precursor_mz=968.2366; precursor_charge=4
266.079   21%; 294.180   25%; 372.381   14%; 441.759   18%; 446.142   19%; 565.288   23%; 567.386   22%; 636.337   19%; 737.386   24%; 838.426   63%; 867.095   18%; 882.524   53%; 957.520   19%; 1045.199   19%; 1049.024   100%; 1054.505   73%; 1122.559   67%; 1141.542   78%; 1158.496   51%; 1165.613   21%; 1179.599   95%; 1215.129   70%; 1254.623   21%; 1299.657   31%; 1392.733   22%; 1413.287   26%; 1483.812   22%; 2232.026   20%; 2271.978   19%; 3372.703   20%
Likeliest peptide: RPYGVPLVMQSFNWQHGVFLATSLSSETTAAAEFK
Certainty: probable, 90%
Modifications: none; Explained intensity: 56%; Cleavages seen: 11 of 34; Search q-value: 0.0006; Observed mass: 3868.917 Da
Assignments: 294.180 (y2) | 441.759 (b8^2+) | 565.288 (y5) | 636.337 (y6) | 737.386 (y7) | 838.426 (y8) | 882.524 (b8) | 1045.199 (b28^3+) | 1049.024 (b18^2+) | 1054.505 (y10) | 1122.559 (b19^2+) | 1141.542 (y11) | 1254.623 (y12) | 1299.657 (b23-H2O^2+)

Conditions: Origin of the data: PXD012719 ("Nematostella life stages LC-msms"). Species of origin: Nematostella vectensis. Digestion was done with trypsin. MS/MS on Q Exactive, fragmentation by HCD.